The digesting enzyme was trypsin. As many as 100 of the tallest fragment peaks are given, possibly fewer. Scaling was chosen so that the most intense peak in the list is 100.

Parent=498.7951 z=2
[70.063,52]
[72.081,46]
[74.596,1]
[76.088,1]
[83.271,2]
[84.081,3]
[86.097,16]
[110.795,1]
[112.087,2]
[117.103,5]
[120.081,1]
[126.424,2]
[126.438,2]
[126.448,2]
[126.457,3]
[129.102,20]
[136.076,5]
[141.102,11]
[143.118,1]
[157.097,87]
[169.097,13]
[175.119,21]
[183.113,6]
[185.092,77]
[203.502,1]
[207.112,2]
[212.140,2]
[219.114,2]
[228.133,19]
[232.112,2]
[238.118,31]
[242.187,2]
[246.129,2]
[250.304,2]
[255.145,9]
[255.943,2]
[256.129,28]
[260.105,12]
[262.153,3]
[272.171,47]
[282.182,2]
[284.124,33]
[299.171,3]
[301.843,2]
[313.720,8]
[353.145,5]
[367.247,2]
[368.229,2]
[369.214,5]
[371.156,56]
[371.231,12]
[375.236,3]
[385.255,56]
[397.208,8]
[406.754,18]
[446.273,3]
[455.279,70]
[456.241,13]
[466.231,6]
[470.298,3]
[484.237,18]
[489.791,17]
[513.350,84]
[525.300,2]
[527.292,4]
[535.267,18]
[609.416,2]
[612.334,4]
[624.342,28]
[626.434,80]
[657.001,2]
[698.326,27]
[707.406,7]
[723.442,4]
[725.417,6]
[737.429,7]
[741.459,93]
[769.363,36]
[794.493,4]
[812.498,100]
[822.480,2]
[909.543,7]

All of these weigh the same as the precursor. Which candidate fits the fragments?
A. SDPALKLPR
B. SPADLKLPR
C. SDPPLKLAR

SPADLKLPR (B). b and y ions with a match: 13 for A, 18 for B and 4 for C.

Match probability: 0.99
Fragment matches: 70.063 = immonium P, 84.081 = immonium K-NH3, 86.097 = immonium L/I, 112.087 = immonium R-NH3, 141.102 = PA-CO internal, 157.097 = a(2), 169.097 = PA internal, 175.119 = y(1), 185.092 = b(2), 228.133 = a(3), 238.118 = b(3)-H2O, 242.187 = LK internal, 255.145 = y(2)-NH3, 256.129 = b(3), 272.171 = y(2), 284.124 = PAD internal, 313.720 = y(5)++, 353.145 = b(4)-H2O, 367.247 = y(3)-H2O, 368.229 = y(3)-NH3, 371.156 = b(4), 371.231 = y(6)++, 385.255 = y(3), 397.208 = PADL internal, 406.754 = y(7)++, 446.273 = y(8)-H2O++, 455.279 = y(8)++, 456.241 = a(5), 466.231 = b(5)-H2O, 470.298 = DLKL internal, 484.237 = b(5), 489.791 = prec-H2O++, 513.350 = y(4), 525.300 = PADLK internal, 612.334 = b(6), 626.434 = y(5), 707.406 = b(7)-H2O, 725.417 = b(7), 741.459 = y(6), 794.493 = y(7)-H2O, 812.498 = y(7), 909.543 = y(8)
Probably co-isolated: AGVAYC(cam)LSR (2+), giving 262.153 = y(2), 299.171 = b(4), 375.236 = y(3), 535.267 = y(4), 698.326 = y(5), 769.363 = y(6)